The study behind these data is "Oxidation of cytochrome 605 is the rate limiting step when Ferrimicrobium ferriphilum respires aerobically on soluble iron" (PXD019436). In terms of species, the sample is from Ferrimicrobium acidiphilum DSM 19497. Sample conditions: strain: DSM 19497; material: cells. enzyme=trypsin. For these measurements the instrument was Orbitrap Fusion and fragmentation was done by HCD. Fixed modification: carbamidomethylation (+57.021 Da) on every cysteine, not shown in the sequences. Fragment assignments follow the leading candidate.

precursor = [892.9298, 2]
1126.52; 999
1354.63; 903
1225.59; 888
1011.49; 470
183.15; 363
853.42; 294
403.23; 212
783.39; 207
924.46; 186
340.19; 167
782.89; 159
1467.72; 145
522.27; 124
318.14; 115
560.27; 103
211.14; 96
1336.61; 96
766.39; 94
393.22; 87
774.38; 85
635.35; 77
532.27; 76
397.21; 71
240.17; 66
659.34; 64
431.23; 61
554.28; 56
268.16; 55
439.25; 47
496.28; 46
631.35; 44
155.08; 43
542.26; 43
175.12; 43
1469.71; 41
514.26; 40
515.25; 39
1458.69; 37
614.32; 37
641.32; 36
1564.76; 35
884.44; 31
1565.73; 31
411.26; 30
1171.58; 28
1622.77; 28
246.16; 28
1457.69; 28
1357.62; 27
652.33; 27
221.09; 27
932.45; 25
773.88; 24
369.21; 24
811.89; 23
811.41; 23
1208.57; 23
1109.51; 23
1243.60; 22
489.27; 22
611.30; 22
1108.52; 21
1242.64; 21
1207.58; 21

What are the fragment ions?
{"175.12": "y1 +R", "246.16": "y2 +A", "393.22": "y3 +F", "522.27": "y4 +E", "635.35": "y5 +I", "766.39": "y6 +M", "853.42": "y7 +S", "924.46": "y8 +A", "1011.49": "y9 +S", "1126.52": "y10 +D", "1225.59": "y11 +V", "1354.63": "y12 +E", "1467.72": "y13 +I", "1564.76": "y14 +P", "782.89": "y14(2+)", "221.09": "b2 +YG", "318.14": "b3 +P", "431.23": "b4 +I", "560.27": "b5 +E", "659.34": "b6 +V", "774.38": "b7 +D", "1108.52": "y10-H2O", "1207.58": "y11-H2O", "1208.57": "y11-NH3", "1336.61": "y12-H2O", "773.88": "y14-H2O(2+)", "542.26": "b5-H2O", "403.23": "a4", "532.27": "a5", "631.35": "a6", "155.08": "int(GP)", "183.15": "int(PI-CO)", "211.14": "int(PI)", "268.16": "int(GPI)", "340.19": "int(PIE)", "397.21": "int(GPIE)", "439.25": "int(PIEV)", "554.28": "int(PIEVD)", "783.39": "y14(2+) isotope"}

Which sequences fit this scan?
YGPIEVDSASMIEFAR (prob. 0.99)

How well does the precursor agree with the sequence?
That is an error of 0.0 ppm, since the calculated m/z is 892.9298.

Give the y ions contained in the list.
y1, y2, y3, y4, y5, y6, y7, y8, y9, y10, y11, y12, y13 and y14.

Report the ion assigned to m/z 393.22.
The peak at m/z 393.22 is y3: the last 3 residues (FAR), charge 1+.